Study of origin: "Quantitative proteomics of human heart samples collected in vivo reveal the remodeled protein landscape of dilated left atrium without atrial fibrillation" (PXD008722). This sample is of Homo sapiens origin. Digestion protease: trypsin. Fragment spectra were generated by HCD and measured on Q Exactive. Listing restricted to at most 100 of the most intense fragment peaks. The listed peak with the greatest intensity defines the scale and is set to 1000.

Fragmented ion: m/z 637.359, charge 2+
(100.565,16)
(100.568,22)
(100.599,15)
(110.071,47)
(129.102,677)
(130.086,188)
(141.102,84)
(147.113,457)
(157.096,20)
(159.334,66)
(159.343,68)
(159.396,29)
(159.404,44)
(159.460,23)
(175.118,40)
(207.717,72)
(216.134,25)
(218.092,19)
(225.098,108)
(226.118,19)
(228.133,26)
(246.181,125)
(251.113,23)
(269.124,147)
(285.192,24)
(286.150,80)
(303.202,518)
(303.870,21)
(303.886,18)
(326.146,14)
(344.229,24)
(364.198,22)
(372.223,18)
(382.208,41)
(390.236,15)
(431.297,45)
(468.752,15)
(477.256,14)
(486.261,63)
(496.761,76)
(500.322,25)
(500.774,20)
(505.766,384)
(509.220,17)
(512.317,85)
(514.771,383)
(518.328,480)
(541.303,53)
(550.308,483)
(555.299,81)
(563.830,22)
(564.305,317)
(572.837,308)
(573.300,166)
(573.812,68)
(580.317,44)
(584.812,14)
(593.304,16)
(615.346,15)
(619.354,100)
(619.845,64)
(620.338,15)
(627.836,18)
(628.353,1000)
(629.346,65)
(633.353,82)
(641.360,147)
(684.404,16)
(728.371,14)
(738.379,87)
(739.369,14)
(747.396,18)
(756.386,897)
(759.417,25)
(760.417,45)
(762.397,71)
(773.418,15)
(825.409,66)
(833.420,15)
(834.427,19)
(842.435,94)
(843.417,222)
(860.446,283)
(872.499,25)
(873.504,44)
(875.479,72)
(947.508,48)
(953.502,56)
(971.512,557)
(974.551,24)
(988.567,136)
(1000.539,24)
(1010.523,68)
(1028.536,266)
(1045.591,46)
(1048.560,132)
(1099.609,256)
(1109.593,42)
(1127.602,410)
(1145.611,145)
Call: ERLLEDSKGVK [secure, 99%]
Mods: none
Chemical formula: C54H96N16O19
Calculated monoisotopic mass: 1272.7038 Da
Share of listed intensity explained: 74%
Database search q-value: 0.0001
Species: Homo sapiens
Labelled peaks:
precursor-H2O++: 628.353
b6+: 756.386
y1-H2O+: 129.102
b8+: 971.512
y3+: 303.202
y5+: 518.328
y1+: 147.113
b10+: 1127.602
b9-H2O++: 505.766
b9++: 514.771
b10++: 564.305
y10++: 572.837
b9+: 1028.536
a10+: 1099.609
b7+: 843.417
y1-NH3+: 130.086
b2-NH3+: 269.124
b5+: 641.360
y9+: 988.567
y2+: 246.181
b6-H2O+: 738.379
b4+: 512.317
y6+: 633.353
b10-H2O++: 555.299
b2+: 286.150
y8+: 875.479
y7+: 762.397
b9-H2O+: 1010.523
b7-H2O+: 825.409
b8++: 486.261
b8-H2O+: 953.502
y4+: 431.297
b10-H2O+: 1109.593
b3-NH3+: 382.208
y5-H2O+: 500.322
internal SK: 216.134
y3-H2O+: 285.192
a9+: 1000.539
y10-H2O++: 563.830
internal GV: 157.096
internal SKGV: 372.223
y6-H2O+: 615.346
b8-H2O++: 477.256